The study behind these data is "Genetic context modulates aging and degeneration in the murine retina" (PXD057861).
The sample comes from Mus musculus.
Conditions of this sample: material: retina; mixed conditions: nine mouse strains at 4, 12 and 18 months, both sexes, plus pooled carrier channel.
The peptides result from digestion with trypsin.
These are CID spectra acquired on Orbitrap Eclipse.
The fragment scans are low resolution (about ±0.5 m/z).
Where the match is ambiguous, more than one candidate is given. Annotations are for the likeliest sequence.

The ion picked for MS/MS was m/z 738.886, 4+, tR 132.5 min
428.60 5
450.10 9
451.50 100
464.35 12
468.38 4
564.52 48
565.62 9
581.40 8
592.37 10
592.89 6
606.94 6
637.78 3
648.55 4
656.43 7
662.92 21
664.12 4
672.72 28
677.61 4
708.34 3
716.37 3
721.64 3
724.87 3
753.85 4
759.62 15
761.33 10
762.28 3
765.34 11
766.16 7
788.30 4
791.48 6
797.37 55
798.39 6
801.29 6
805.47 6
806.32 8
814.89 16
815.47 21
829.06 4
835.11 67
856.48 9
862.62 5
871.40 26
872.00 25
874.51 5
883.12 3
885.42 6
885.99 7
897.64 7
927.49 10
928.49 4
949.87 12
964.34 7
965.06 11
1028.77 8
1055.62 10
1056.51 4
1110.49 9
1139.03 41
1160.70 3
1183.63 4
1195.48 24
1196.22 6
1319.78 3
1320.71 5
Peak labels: 451.50 [y1]; 564.52 [y2]; 871.40 [b12²⁺]; 1195.48 [b17²⁺]; 662.92 [y8²⁺]; 814.89 [b11²⁺]; 949.87 [y13²⁺]; 464.35 [b5²⁺]; 765.34 [b10²⁺]; 1055.62 [b6]; 927.49 [b5]; 592.37 [b7²⁺]; 856.48 [b4]; 565.62 [y2 M+1]; 1110.49 [b15²⁺]; 581.40 [b2]; 1028.77 [b14²⁺]; 897.64 [y5]; 805.47 [y11²⁺]; 862.62 [b12-H2O²⁺]; 928.49 [b5 M+1]; 677.61 [y3]; 1183.63 [b7]; 1056.51 [b6 M+1]; 468.38 [b1]
Putative peptide: [TMTpro]-YLC[Carbamidomethyl]DAQQC[Carbamidomethyl]ADVIWQYGLLK[TMTpro] (99%)
Modifications: a TMTpro tag on the N-terminus, carbamidomethylation on C3, carbamidomethylation on C8 and a TMTpro tag on K19; Elemental formula: C121[13C]14H208N28[15N]4O37S2; Calculated monoisotopic mass: 2951.5171 Da; Explained intensity: 48%; Cleavages seen: 15 of 18; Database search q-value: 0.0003; Neutral mass: 2951.515 Da